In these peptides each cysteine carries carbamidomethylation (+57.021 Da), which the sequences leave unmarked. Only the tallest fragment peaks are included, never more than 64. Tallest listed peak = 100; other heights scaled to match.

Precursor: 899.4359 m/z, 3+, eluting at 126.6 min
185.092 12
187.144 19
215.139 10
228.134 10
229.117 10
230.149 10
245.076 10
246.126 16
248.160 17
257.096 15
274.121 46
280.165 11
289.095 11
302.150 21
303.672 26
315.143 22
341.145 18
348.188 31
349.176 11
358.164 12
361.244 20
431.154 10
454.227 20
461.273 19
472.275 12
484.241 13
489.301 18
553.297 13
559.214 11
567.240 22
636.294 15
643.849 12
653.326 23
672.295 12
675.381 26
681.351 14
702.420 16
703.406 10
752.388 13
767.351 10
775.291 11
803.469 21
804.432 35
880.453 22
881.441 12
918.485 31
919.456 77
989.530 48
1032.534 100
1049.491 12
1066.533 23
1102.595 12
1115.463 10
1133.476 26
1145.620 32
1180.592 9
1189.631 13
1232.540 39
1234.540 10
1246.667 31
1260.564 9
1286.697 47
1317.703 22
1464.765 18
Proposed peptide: LCQDEETKEVFATILDEWQLTK
Estimated confidence: 90%
Other candidates: none
Elemental formula: C119H186N28O41S
Share of listed intensity explained: 51%
Bonds covered: 13 of 21
From protein: Phosphoenolpyruvate carboxylase (ppc, Q8DV10)
Location: 814-835
Order not fixed by the main ion series: L1-C2, Q3-E6, T7-E9, D16-E17, T21-K22
Assignments: 187.144 = TI-CO internal; 215.139 = TI internal; 229.117 = EV internal; 230.149 = y2-H2O; 245.076 = DE internal; 246.126 = a2; 248.160 = y2; 274.121 = b2; 289.095 = CQ internal; 315.143 = WQ internal; 361.244 = y3; 431.154 = DEW internal; 472.275 = y4-NH3; 489.301 = y4; 559.214 = DEWQ internal; 567.240 = b9^2+; 675.381 = y5; 767.351 = b13-H2O^2+; 775.291 = b6; 919.456 = y7; 1032.534 = y8; 1115.463 = b9-H2O; 1133.476 = b9; 1145.620 = y9; 1232.540 = b10; 1246.667 = y10; 1317.703 = y11; 1464.765 = y12

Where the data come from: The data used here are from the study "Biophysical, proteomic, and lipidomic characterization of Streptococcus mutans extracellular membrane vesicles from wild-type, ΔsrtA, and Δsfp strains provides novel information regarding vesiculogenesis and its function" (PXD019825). Sample from Streptococcus mutans serotype C. Streptococcus mutans wild type and deletion mutants of sortase A and the 4'-phosphopantetheinyl transferase Sfp were compared. These runs are the proteomes of cytoplasmic membrane preparations from each strain. The design tests how the gene deletions change the membrane proteome. Cleaved with trypsin. Acquired on Q Exactive HF.